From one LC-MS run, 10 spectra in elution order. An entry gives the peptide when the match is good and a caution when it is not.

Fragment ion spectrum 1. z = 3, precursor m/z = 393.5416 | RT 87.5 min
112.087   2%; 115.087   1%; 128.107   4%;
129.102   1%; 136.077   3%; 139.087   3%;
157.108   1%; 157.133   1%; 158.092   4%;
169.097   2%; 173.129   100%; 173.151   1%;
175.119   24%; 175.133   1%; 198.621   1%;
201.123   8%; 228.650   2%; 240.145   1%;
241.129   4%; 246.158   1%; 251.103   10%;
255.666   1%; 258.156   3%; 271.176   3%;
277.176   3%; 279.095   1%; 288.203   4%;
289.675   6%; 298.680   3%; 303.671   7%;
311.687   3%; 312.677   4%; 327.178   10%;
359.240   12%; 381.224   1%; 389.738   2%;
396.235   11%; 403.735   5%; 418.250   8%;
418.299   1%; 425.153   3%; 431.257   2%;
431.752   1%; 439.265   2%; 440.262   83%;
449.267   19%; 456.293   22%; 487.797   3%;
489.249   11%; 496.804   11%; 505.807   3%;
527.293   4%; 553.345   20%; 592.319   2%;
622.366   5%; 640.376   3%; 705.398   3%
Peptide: SLTRS[+79.9663]PPAIR as its M+1 isotope
Confidence: very strong
Chemical formula: C47H85N16O17P
Peaks accounted for: 175.119 = y1 | 288.203 = y2 | 359.240 = y3 | 456.293 = y4 | 228.650 = y4(2+) | 553.345 = y5 | 277.176 = y5(2+) | 489.249 = y8(2+) | 201.123 = b2 | 157.108 = y1-H2O | 158.092 = y1-NH3 | 271.176 = y2-NH3 | 439.265 = y4-NH3 | 622.366 = y6-H3PO4 | 311.687 = y6-H3PO4(2+) | 389.738 = y7-H3PO4(2+) | 496.804 = y9-H3PO4(2+) | 440.262 = b4-H2O | 527.293 = b5-H3PO4 | 312.677 = b6-H3PO4(2+) | 173.129 = a2 | 169.097 = internal PA | 240.145 = internal TR-H2O | 258.156 = internal TR | 425.153 = internal TRS[+79.9663] | 112.087 = immonium R-NH3

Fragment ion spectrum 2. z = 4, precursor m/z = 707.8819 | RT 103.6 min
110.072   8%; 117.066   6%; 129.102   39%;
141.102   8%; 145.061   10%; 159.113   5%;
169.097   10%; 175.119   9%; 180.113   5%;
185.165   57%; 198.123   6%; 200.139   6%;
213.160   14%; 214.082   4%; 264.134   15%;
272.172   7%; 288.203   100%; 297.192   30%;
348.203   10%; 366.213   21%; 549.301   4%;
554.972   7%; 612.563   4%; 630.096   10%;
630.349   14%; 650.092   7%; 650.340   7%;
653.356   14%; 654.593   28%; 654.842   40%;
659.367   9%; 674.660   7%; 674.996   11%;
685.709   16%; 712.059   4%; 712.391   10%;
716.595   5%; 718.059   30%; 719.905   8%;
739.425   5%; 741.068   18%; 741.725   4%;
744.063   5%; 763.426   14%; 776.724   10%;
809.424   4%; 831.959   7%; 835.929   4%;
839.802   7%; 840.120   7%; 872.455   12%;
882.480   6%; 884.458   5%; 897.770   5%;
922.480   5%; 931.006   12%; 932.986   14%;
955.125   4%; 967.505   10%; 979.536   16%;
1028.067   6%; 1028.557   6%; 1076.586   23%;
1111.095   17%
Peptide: VIPAKS[+79.9663]PPPPTHSTQLGAPSRKPDLR as its M+1 isotope
Confidence: very strong
Chemical formula: C122H204N37O38P
Peaks accounted for: 175.119 = y1 | 288.203 = y2 | 366.213 = y10(3+) | 719.905 = y13(2+) | 763.426 = y14(2+) | 831.959 = y15(2+) | 554.972 = y15(3+) | 882.480 = y16(2+) | 931.006 = y17(2+) | 979.536 = y18(2+) | 653.356 = y18(3+) | 1028.067 = y19(2+) | 685.709 = y19(3+) | 1076.586 = y20(2+) | 718.059 = y20(3+) | 872.455 = y24(3+) | 654.593 = y24(4+) | 213.160 = b2 | 967.505 = b9 | 1111.095 = y21-H3PO4(2+) | 185.165 = a2 | 141.102 = internal PA-CO | 169.097 = internal PA | 200.139 = internal AK | 297.192 = internal PAK | 110.072 = immonium H | 654.842 = y24(4+)+i

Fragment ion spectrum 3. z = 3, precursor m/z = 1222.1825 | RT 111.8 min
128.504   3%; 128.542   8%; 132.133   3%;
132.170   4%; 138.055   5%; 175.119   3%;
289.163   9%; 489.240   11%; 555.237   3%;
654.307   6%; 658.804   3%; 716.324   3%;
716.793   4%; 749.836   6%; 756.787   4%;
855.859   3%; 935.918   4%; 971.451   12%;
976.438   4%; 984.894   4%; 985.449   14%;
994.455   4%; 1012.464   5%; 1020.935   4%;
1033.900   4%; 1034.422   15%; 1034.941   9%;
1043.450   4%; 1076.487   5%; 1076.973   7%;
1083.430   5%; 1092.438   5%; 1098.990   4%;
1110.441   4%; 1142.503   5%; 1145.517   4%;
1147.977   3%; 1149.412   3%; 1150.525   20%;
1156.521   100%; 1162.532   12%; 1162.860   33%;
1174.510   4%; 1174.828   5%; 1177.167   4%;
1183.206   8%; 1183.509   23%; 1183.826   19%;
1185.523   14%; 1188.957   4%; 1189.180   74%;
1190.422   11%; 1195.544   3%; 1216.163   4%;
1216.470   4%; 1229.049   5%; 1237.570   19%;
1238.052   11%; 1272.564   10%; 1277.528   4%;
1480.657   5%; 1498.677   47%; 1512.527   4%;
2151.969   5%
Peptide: ARRS[+79.9663]S[+79.9663]EEVDGQHPAQEEVPESPQTSGPEAENR as its M+1 isotope
Confidence: strong
Chemical formula: C141H225N47O64P2
Peaks accounted for: 175.119 = y1 | 289.163 = y2 | 489.240 = y4 | 1272.564 = y12 | 1498.677 = y14 | 749.836 = y14(2+) | 2151.969 = y20 | 1076.487 = y20(2+) | 1237.570 = y23(2+) | 1190.422 = b9 | 756.787 = b12(2+) | 1033.900 = b17(2+) | 1083.430 = b18(2+) | 1480.657 = y14-H2O | 1229.049 = y23-NH3(2+) | 1092.438 = b9-H3PO4 | 1277.528 = b11-H3PO4 | 855.859 = b15-H3PO4(2+) | 984.894 = b17-H3PO4(2+) | 1189.180 = precursor-H3PO4(3+) | 1216.163 = precursor-NH3(3+) | 555.237 = internal PAQEE | 654.307 = internal PAQEEV

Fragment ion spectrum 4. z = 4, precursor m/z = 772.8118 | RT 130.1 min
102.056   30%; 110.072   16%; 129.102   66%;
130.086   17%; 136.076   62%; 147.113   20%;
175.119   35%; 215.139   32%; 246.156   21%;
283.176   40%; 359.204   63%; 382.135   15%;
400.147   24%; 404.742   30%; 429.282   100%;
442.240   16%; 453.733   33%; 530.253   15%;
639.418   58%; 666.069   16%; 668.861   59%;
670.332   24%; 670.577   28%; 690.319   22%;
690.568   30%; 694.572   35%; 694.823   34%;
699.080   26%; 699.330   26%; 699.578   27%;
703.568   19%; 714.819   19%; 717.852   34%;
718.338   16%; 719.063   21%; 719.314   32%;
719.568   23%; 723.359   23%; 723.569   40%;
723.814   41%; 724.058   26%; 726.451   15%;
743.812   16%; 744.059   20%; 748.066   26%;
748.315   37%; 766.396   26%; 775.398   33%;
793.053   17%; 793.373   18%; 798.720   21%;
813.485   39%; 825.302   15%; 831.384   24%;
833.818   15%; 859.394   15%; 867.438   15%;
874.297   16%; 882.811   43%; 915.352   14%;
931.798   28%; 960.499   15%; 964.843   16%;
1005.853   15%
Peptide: GRLDS[+79.9663]S[+79.9663]EMDHSENEDYTM[+15.9949]SSPLPGKK as its M+2 isotope
Confidence: weak
Next best: GRLDS[+79.9663]SEMDHS[+79.9663]ENEDYTM[+15.9949]SSPLPGKK as its M+2 isotope (very weak); GRLDSS[+79.9663]EMDHS[+79.9663]ENEDYTM[+15.9949]SSPLPGKK as its M+2 isotope (very weak)
The peaks do not settle the modification site.
Peaks accounted for for the leading candidate: 147.113 = y1 | 429.282 = y4 | 639.418 = y6 | 726.451 = y7 | 813.485 = y8 | 670.332 = y12(2+) | 442.240 = b4 | 931.798 = b15(2+) | 129.102 = y1-H2O | 130.086 = y1-NH3 | 825.302 = b14-H3PO4(2+) | 882.811 = b15-H3PO4(2+) | 283.176 = internal PGK | 102.056 = immonium E | 110.072 = immonium H | 136.076 = immonium Y

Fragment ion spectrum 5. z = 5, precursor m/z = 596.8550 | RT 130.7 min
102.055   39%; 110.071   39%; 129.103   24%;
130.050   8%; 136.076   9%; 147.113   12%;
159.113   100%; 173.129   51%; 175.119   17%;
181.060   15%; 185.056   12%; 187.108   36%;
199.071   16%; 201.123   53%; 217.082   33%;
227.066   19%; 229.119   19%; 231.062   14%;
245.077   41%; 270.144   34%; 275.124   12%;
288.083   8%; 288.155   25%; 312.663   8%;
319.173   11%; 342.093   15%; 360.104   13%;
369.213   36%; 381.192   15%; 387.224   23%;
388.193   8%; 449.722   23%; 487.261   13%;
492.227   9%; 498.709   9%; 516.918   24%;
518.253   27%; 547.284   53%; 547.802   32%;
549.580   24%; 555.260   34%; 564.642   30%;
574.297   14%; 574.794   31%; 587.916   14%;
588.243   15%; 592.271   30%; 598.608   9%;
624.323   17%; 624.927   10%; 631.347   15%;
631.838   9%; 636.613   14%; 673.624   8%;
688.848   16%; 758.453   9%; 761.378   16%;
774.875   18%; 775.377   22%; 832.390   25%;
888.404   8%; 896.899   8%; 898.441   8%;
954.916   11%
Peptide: SVTVVEDDEDEDGDDLLHHHHVS[+79.9663]GSR as its M+1 isotope
Confidence: strong
Next best: SVTVVEDDEDEDGDDLLHHHHVSGS[+79.9663]R as its M+1 isotope (very weak)
The peaks do not settle the modification site.
Chemical formula: C118H180N37O52P
Peaks accounted for for the leading candidate: 175.119 = y1 | 319.173 = y3 | 498.709 = y8(2+) | 492.227 = y12(3+) | 549.580 = y14(3+) | 587.916 = y15(3+) | 187.108 = b2 | 288.155 = b3 | 387.224 = b4 | 388.193 = y4-H3PO4 | 487.261 = y5-H3PO4 | 624.323 = y6-H3PO4 | 312.663 = y6-H3PO4(2+) | 761.378 = y7-H3PO4 | 381.192 = y7-H3PO4(2+) | 898.441 = y8-H3PO4 | 449.722 = y8-H3PO4(2+) | 518.253 = y9-H3PO4(2+) | 574.794 = y10-H3PO4(2+) | 688.848 = y12-H3PO4(2+) | 774.875 = y14-H3PO4(2+) | 832.390 = y15-H3PO4(2+) | 270.144 = b3-H2O | 369.213 = b4-H2O | 159.113 = a2 | 173.129 = internal VT-CO | 201.123 = internal VT | 217.082 = internal ED-CO | 227.066 = internal ED-H2O | 229.119 = internal VE | 231.062 = internal DD | 245.077 = internal ED | 275.124 = internal HH | 288.083 = internal DGD | 342.093 = internal EDD-H2O | 360.104 = internal EDD | 102.055 = immonium E | 110.071 = immonium H | 775.377 = y14-H3PO4(2+)+i

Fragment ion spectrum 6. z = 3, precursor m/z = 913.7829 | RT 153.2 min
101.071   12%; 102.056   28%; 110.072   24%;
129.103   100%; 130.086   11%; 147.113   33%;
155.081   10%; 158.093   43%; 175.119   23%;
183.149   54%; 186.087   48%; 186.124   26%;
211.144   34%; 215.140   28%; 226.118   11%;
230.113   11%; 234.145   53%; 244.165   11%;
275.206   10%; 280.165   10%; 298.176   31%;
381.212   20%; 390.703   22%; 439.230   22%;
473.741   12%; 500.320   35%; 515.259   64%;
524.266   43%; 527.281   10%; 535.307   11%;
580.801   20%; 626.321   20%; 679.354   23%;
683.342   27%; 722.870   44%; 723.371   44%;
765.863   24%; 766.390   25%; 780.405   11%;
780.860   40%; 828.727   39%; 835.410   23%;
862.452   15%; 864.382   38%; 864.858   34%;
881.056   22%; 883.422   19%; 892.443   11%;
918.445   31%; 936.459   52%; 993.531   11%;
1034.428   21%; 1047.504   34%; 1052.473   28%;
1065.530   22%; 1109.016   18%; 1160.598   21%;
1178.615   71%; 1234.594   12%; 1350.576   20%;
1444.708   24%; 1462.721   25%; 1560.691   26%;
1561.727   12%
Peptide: NAGKGPTGPPSTLPLSTQTS[+79.9663]SGSSTLSK as its M+1 isotope
Confidence: strong
Next best: NAGKGPTGPPSTLPLSTQTSS[+79.9663]GSSTLSK as its M+1 isotope (very weak); NAGKGPTGPPSTLPLSTQT[+79.9663]SSGSSTLSK as its M+1 isotope (very weak)
The peaks do not settle the modification site.
Chemical formula: C111H189N32O46P
Peaks accounted for for the leading candidate: 147.113 = y1 | 234.145 = y2 | 535.307 = y5 | 679.354 = y7 | 766.390 = y8 | 1034.428 = y10 | 1350.576 = y13 | 1560.691 = y15 | 780.860 = y15(2+) | 186.087 = b2 | 626.321 = b7 | 683.342 = b8 | 780.405 = b9 | 390.703 = b9(2+) | 439.230 = b10(2+) | 1065.530 = b12 | 1178.615 = b13 | 129.103 = y1-H2O | 130.086 = y1-NH3 | 835.410 = y9-H3PO4 | 936.459 = y10-H3PO4 | 1462.721 = y15-H3PO4 | 473.741 = b11-H2O(2+) | 524.266 = b12-H2O(2+) | 1160.598 = b13-H2O | 580.801 = b13-H2O(2+) | 158.093 = a2 | 155.081 = internal GP | 183.149 = internal LP-CO | 186.124 = internal GK | 211.144 = internal LP | 215.140 = internal TL | 230.113 = internal TQ | 280.165 = internal PLS-H2O | 298.176 = internal PLS | 527.281 = internal PLSTQ | 101.071 = immonium Q

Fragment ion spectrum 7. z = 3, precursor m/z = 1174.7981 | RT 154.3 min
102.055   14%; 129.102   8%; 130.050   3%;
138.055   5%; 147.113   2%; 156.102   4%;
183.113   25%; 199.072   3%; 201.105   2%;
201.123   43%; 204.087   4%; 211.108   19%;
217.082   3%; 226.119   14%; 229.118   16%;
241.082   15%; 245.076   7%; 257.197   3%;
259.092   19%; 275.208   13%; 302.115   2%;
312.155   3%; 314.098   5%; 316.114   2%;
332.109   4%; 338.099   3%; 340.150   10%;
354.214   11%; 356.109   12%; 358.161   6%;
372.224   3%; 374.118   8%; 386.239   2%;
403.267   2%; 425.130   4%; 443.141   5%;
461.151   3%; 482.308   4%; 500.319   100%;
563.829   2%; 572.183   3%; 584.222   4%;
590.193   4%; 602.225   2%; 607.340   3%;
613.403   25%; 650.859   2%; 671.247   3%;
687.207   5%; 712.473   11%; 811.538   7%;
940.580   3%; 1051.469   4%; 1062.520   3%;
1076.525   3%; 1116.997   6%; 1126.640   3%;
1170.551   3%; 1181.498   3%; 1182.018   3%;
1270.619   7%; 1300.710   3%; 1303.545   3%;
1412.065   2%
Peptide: EVEEDSEDEEMS[+79.9663]EDEEDDSSGEEVVIPQKK as its M+1 isotope
Confidence: very strong
Chemical formula: C137H214N33O71PS
Peaks accounted for: 147.113 = y1 | 275.208 = y2 | 403.267 = y3 | 500.319 = y4 | 613.403 = y5 | 712.473 = y6 | 811.538 = y7 | 940.580 = y8 | 1126.640 = y10 | 563.829 = y10(2+) | 607.340 = y11(2+) | 1300.710 = y12 | 650.859 = y12(2+) | 229.118 = b2 | 358.161 = b3 | 602.225 = b5 | 129.102 = y1-H2O | 257.197 = y2-H2O | 386.239 = y3-NH3 | 482.308 = y4-H2O | 1051.469 = y19-H3PO4(2+) | 1116.997 = y20-H3PO4(2+) | 1303.545 = y23-H3PO4(2+) | 211.108 = b2-H2O | 340.150 = b3-H2O | 584.222 = b5-H2O | 671.247 = b6-H2O | 102.055 = a1 | 201.123 = a2 | 199.072 = internal SE-H2O | 217.082 = internal SE | 226.119 = internal PQ | 241.082 = internal EE-H2O | 245.076 = internal ED | 259.092 = internal EE | 314.098 = internal EDS-H2O | 316.114 = internal GEE | 332.109 = internal EDS | 354.214 = internal PQK | 356.109 = internal EED-H2O | 374.118 = internal EED | 461.151 = internal EEDS

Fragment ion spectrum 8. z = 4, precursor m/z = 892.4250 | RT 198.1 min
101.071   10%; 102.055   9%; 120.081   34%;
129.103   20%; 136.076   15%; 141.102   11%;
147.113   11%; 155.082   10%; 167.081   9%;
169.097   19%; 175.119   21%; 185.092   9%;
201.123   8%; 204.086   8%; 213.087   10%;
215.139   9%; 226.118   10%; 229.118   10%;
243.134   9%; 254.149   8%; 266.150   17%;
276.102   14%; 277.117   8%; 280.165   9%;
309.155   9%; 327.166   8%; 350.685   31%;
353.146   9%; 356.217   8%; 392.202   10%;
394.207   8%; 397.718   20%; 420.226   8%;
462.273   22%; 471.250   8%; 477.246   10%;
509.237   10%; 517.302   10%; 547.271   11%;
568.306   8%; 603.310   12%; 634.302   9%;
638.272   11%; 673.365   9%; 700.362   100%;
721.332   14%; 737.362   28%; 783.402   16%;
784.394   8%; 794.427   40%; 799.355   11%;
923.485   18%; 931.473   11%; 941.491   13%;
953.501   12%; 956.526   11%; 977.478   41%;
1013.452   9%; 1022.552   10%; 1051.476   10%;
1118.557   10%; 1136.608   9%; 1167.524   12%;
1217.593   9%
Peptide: APSLSSGHGSLPGS[+79.9663]PSLPPAQDEVFEFPGVTAGHR as its M+1 isotope
Confidence: very weak
Next best: APSLSSGHGS[+79.9663]LPGSPSLPPAQDEVFEFPGVTAGHR as its M+1 isotope (very weak); APSLS[+79.9663]SGHGSLPGSPSLPPAQDEVFEFPGVTAGHR as its M+1 isotope (very weak)
The peaks do not settle the modification site.
Peaks accounted for for the leading candidate: 175.119 = y1 | 794.427 = y8 | 397.718 = y8(2+) | 941.491 = y9 | 471.250 = y9(2+) | 1217.593 = y11 | 977.478 = y18(2+) | 169.097 = b2 | 737.362 = b8 | 923.485 = y9-H2O | 141.102 = a2 | 254.149 = internal PGV | 266.150 = internal PPA | 394.207 = internal PPAQ | 509.237 = internal PPAQD | 101.071 = immonium Q | 102.055 = immonium E | 120.081 = immonium F

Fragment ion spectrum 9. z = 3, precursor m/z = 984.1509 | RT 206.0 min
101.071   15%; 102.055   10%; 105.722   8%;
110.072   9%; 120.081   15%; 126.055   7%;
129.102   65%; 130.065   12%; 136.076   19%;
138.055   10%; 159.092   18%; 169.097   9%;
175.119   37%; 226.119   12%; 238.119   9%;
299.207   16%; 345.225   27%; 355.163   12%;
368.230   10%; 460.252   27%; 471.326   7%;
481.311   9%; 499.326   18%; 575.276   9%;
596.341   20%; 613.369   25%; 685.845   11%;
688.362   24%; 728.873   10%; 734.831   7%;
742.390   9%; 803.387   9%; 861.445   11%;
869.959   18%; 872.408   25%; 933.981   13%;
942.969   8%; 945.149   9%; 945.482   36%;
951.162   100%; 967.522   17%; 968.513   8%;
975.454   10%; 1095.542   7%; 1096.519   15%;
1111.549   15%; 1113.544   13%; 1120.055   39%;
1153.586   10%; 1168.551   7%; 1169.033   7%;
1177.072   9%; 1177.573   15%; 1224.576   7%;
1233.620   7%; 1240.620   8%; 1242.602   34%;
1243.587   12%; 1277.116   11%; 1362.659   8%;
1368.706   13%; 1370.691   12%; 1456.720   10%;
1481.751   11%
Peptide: KGISLNPEQWSQLKEQIS[+79.9663]DIDDAVR as its M+1 isotope
Confidence: very strong
Chemical formula: C124H202N35O46P
Peaks accounted for: 175.119 = y1 | 345.225 = y3 | 460.252 = y4 | 575.276 = y5 | 688.362 = y6 | 803.387 = y7 | 734.831 = y12(2+) | 1169.033 = y19(2+) | 299.207 = b3 | 499.326 = b5 | 613.369 = b6 | 967.522 = b9 | 1153.586 = b10 | 1240.620 = b11 | 1368.706 = b12 | 1481.751 = b13 | 869.959 = b15(2+) | 933.981 = b16(2+) | 872.408 = y8-H3PO4 | 1113.544 = y10-H3PO4 | 1242.602 = y11-H3PO4 | 1370.691 = y12-H3PO4 | 685.845 = y12-H3PO4(2+) | 742.390 = y13-H3PO4(2+) | 942.969 = y16-H3PO4(2+) | 1120.055 = y19-H3PO4(2+) | 1177.072 = y20-H3PO4(2+) | 1233.620 = y21-H3PO4(2+) | 1277.116 = y22-H3PO4(2+) | 169.097 = b2-NH3 | 368.230 = b4-H2O | 481.311 = b5-H2O | 596.341 = b6-NH3 | 861.445 = b15-NH3(2+) | 471.326 = a5 | 951.162 = precursor-H3PO4(3+) | 355.163 = internal PEQ | 101.071 = immonium Q | 102.055 = immonium E | 159.092 = immonium W | 1177.573 = y20-H3PO4(2+)+i

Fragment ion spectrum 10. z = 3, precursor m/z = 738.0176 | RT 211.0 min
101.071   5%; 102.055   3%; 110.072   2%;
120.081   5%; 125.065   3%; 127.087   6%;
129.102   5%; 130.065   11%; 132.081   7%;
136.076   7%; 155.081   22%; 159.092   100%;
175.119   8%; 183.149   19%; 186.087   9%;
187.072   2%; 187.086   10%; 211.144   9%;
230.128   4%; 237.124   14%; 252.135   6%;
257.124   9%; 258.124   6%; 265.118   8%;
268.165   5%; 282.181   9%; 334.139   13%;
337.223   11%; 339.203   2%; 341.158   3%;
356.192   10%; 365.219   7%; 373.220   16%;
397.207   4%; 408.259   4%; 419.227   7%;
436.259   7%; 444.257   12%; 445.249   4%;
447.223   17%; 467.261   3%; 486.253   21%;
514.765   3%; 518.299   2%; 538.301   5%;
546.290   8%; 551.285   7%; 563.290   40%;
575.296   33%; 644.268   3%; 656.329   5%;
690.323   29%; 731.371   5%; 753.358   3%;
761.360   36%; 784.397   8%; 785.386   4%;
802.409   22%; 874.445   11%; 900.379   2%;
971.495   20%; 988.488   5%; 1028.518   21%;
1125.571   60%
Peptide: TYS[+79.9663]LVGQAWPGPLADMAPTR as its M+1 isotope
Confidence: very strong
Chemical formula: C96H148N25O31PS
Peaks accounted for: 175.119 = y1 | 373.220 = y3 | 444.257 = y4 | 575.296 = y5 | 690.323 = y6 | 761.360 = y7 | 874.445 = y8 | 971.495 = y9 | 486.253 = y9(2+) | 1028.518 = y10 | 514.765 = y10(2+) | 1125.571 = y11 | 563.290 = y11(2+) | 656.329 = y12(2+) | 265.118 = b2 | 644.268 = b5 | 900.379 = b8 | 356.192 = y3-NH3 | 334.139 = b3-H3PO4 | 447.223 = b4-H3PO4 | 546.290 = b5-H3PO4 | 731.371 = b7-H3PO4 | 802.409 = b8-H3PO4 | 988.488 = b9-H3PO4 | 237.124 = a2 | 127.087 = internal PG-CO | 155.081 = internal PG | 183.149 = internal PL-CO | 186.087 = internal GQ | 187.072 = internal AD | 211.144 = internal PL | 230.128 = internal AW-CO | 252.135 = internal PGP | 257.124 = internal GQA | 258.124 = internal AW | 268.165 = internal GPL | 282.181 = internal PLA | 339.203 = internal GPLA | 341.158 = internal WPG | 365.219 = internal PGPL | 397.207 = internal PLAD | 551.285 = internal PGPLAD | 101.071 = immonium Q | 136.076 = immonium Y | 159.092 = immonium W

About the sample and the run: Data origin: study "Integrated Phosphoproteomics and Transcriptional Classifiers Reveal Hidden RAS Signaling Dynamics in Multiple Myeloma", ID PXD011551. Sample organism: Homo sapiens. Phosphoproteomics of human multiple myeloma cell lines to study RAS-related signaling. Here two lines, MM.1S and AMO-1, are profiled in three biological replicates each, label-free. Sample details: health: multiple myeloma; strain: AMO-1; extract: phosphopeptide enrichment (Fe3+-IMAC). Proteolysis was carried out with trypsin. Acquisition details: instrument Q Exactive Plus, fragmentation HCD.